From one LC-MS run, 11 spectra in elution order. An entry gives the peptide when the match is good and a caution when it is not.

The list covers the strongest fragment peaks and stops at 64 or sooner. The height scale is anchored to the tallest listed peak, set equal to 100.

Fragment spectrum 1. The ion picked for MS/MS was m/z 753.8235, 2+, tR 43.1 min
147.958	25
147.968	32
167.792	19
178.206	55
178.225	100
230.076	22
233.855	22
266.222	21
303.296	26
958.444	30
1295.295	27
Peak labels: 230.076 [b2] | 958.444 [y7]
Sequences that fit:
- DNSTMGYMM(ox)AK(gg)K: 30%
- DNSTMGYM(ox)MAK(gg)K: 25%

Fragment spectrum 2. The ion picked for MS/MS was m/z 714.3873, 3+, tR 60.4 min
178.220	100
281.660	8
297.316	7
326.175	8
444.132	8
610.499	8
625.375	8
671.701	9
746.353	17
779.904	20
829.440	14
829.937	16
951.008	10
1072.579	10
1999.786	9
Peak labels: 671.701 [y18^3] | 746.353 [y6] | 779.904 [y15^2] | 829.440 [y16^2] | 829.937 [y16^2 M+1]
Sequences that fit:
- AGIK(gg)VTVAGLAGKDPVQC(cam)SR: 60%

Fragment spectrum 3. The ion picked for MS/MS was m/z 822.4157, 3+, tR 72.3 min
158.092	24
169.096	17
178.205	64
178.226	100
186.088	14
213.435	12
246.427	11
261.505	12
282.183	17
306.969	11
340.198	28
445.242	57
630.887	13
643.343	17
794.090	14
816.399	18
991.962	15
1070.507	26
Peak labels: 158.092 [a2] | 186.088 [b2] | 282.183 [internal-PAL] | 445.242 [y3] | 643.343 [y5] | 816.399 [parent-H2O^3] | 1070.507 [y9]
Sequences that fit:
- NAPALISEYSLHVPSDQPTPK(gg)S: 60%

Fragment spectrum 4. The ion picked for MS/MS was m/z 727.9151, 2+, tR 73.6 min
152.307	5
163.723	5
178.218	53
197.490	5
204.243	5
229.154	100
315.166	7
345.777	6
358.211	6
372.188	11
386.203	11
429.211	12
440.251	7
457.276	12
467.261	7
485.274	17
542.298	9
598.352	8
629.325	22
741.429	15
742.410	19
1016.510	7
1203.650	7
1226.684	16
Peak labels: 229.154 [y2] | 315.166 [b4] | 358.211 [a5] | 386.203 [b5] | 429.211 [internal-EGK(gg)] | 457.276 [a6] | 467.261 [b6-H2O] | 485.274 [b6] | 598.352 [b7] | 1226.684 [b12]
Sequences that fit:
- LGGSAVISLEGK(gg)PL: 90%
Bonds covered: 5 of 13 | Organism: Homo sapiens

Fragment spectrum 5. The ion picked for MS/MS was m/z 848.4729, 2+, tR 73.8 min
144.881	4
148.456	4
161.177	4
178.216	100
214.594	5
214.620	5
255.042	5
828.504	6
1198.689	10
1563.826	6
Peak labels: 828.504 [y7] | 1198.689 [y9]
Sequences that fit:
- TPEAVQK(gg)LLEQGLR: 60%

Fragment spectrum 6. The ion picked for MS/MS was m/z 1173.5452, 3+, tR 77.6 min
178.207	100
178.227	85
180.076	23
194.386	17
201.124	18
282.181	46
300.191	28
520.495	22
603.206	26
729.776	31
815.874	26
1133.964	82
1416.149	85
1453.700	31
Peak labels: 201.124 [b2] | 282.181 [b3-H2O] | 300.191 [b3] | 1416.149 [y24^2] | 1453.700 [y12]
Sequences that fit:
- VTVVC(cam)EPEDYVVVSTEMQSSESK(gg)DTSLETR: 60%

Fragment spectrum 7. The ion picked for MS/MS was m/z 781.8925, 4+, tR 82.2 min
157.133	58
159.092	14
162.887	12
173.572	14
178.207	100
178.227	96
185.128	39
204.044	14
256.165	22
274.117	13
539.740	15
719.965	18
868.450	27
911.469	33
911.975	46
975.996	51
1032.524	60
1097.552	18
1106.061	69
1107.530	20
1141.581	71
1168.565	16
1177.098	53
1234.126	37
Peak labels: 157.133 [a2] | 159.092 [imm. W] | 185.128 [b2] | 256.165 [b3] | 274.117 [internal-SW] | 911.469 [y15^2] | 911.975 [y15^2 M+1] | 975.996 [y16^2] | 1032.524 [y17^2] | 1097.552 [y18-NH3^2] | 1106.061 [y18^2] | 1141.581 [y19^2] | 1177.098 [y20^2] | 1234.126 [y21^2]
Sequences that fit:
- ALAESWNAAFLESSAK(gg)ENQTAVDVFRR: 90%
Bonds covered: 9 of 26 | Organism: Homo sapiens

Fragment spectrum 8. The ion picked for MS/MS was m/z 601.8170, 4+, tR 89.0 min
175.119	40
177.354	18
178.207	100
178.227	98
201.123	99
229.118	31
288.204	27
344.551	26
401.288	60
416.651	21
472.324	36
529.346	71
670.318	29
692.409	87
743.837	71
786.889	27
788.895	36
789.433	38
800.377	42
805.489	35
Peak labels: 175.119 [y1] | 288.204 [y2] | 401.288 [y3] | 529.346 [y4] | 670.318 [b10^2] | 692.409 [y5] | 743.837 [b11^2] | 800.377 [b12^2] | 805.489 [y6]
Sequences that fit:
- C(cam)QK(gg)LTDDHVQFLIYQILR: 90%
Bonds covered: 8 of 17 | Organism: Homo sapiens

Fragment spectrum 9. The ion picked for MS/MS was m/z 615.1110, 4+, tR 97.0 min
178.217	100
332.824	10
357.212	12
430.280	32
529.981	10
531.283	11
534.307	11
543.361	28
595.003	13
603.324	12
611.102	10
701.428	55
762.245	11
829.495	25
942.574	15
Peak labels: 357.212 [b3] | 430.280 [y4] | 531.283 [b9^2] | 543.361 [y5] | 701.428 [y7] | 829.495 [y8] | 942.574 [y9]
Sequences that fit:
- KLDPELHLDIK(gg)VLQSALAAIR: 85%
Bonds covered: 7 of 20 | Organism: Homo sapiens

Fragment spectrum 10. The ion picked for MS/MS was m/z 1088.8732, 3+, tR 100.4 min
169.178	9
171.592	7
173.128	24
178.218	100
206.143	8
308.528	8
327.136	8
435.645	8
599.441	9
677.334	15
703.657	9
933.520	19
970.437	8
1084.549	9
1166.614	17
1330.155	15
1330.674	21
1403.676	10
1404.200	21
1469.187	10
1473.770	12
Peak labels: 173.128 [a2] | 677.334 [y4] | 1084.549 [y18^2] | 1330.155 [y22^2] | 1473.770 [y12]
Sequences that fit:
- SLEEFNDVYLVTHLMGADLNNIVK(gg)C(cam)QK: 55%

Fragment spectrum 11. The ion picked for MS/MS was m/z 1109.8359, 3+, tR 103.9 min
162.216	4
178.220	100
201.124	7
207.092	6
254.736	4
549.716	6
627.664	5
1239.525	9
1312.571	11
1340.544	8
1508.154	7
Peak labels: 201.124 [b2] | 1312.571 [y21^2] | 1340.544 [y11]
Sequences that fit:
- SLIDQFFGVEFETTMK(gg)C(cam)TESEEEEVTK: 55%

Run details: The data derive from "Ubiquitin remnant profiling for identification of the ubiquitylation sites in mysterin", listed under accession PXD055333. The sample was obtained from Homo sapiens. Enzymatic digestion was performed using trypsin. Note that the data were acquired on Orbitrap Fusion Lumos with HCD fragmentation.